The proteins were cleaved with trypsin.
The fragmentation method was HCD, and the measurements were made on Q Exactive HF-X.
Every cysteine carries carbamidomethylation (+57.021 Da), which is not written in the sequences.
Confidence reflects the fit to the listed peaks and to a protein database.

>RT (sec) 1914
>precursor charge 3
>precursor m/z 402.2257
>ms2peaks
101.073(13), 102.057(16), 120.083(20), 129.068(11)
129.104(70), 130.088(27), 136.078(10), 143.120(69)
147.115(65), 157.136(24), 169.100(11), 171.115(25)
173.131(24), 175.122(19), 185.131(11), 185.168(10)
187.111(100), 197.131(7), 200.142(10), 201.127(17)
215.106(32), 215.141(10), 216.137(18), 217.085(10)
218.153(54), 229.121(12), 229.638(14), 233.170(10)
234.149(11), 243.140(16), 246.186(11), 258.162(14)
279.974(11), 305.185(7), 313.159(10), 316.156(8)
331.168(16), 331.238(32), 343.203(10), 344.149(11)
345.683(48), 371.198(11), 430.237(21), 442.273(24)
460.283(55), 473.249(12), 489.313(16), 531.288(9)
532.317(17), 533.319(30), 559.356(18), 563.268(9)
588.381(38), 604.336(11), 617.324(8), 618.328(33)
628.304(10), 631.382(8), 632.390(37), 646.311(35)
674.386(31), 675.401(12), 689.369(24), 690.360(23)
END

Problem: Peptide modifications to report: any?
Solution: No modification to report.

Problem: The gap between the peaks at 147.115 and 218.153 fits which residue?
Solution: Gap 71.038: alanine (A), residue mass 71.037.

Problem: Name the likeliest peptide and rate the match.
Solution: SKDVTDVEIAK
Certainty: very high, 99%
Close rivals: none

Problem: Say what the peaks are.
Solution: 102.057 [E immonium], 129.104 [y1-H2O], 130.088 [y1-NH3], 147.115 [y1], 200.142 [y2-H2O], 201.127 [y2-NH3], 216.137 [b2], 218.153 [y2], 313.159 [b3-H2O], 316.156 [int DVT], 331.168 [b3], 331.238 [y3], 343.203 [int KDV], 344.149 [int DVE], 430.237 [b4], 442.273 [y4-H2O], 460.283 [y4], 531.288 [b5], 559.356 [y5], 628.304 [b6-H2O], 646.311 [b6], 674.386 [y6]